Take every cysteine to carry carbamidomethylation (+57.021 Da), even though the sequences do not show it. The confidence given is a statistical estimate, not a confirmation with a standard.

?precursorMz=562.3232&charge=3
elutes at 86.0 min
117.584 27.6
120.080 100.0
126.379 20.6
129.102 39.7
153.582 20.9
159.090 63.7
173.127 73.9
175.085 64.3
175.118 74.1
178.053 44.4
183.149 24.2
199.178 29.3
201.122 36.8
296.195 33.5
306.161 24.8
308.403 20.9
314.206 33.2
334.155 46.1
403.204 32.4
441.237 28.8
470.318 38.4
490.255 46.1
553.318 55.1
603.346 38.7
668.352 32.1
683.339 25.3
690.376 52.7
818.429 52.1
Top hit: LSLIVNNLQSLESVR (99%)
PTMs: none
Chemical formula: C73H129N21O24
Monoisotopic mass: 1683.9519 Da
Explained intensity: 37%
Cleavages seen: 7 of 14
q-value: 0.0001
Species: Nitrospira moscoviensis
Observed mass: 1683.948 Da
Fragment assignments:
- y1, 175.12
- y4, 490.26
- y5, 603.35
- y6, 690.38
- y7, 818.43
- b2, 201.12
- b3, 314.21
- b3-H2O, 296.20
- a2, 173.13

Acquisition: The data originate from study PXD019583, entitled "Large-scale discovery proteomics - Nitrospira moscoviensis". Material from Nitrospira moscoviensis was analysed. Sample details: run type: fraction series; strain: M-1; genome: NZ_CP011801.1; material: cells; medium: NOB mineral salts medium with nitrite; setting: membrane bioreactor, steady state; extract: soluble protein fraction, high pH reversed-phase fractionated; fraction: high pH fraction 7. The sample was digested using trypsin. The mass spectrometer used for acquisition was Q Exactive.